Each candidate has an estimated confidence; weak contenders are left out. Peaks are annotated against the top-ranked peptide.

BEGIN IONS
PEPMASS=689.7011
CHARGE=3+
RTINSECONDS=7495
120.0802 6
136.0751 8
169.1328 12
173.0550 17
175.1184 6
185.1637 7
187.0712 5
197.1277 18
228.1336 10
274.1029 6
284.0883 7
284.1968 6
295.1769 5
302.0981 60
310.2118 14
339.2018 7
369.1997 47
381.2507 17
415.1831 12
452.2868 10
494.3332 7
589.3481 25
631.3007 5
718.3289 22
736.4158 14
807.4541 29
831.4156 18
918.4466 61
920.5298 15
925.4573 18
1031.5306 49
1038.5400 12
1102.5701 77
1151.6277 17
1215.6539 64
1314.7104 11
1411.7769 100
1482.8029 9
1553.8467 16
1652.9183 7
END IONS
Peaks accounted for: 120.08 Imm-F, 169.13 int. PV-CO, 173.06 b_2, 175.12 y_1, 187.07 int. GE, 197.13 int. PV, 274.10 a_3, 284.09 b_3-H2O, 284.20 int. IVA, 302.10 b_3, 310.21 int. PVL, 339.20 int. VAAP, 369.20 y_2, 381.25 int. APVL, 415.18 b_4, 494.33 int. PVLAL, 631.30 y_4, 718.33 y_5, 831.42 y_6, 918.45 y_7, 1031.53 y_8, 1102.57 y_9, 1215.65 y_10, 1314.71 y_11, 1411.78 y_12, 1482.80 y_13, 1553.85 y_14, 1652.92 y_15
Candidate: DGEIVAAPVLALSLSFDH(+57.02)R
How sure: good
Mods: carbamidomethylation on H18
Calculated monoisotopic mass: 2066.0797 Da
Bonds covered: 16 of 18
Precursor neutral mass: 2066.081 Da
Order taken from the database: D1-G2, F16-D17

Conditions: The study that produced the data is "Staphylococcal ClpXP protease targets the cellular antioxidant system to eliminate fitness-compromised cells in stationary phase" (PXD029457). Sample source (organism): Staphylococcus aureus. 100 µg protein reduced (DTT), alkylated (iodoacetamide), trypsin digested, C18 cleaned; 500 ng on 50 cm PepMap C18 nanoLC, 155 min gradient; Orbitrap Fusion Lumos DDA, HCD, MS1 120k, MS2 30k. Digestion was done with trypsin. Note that the instrument was Orbitrap Fusion Lumos.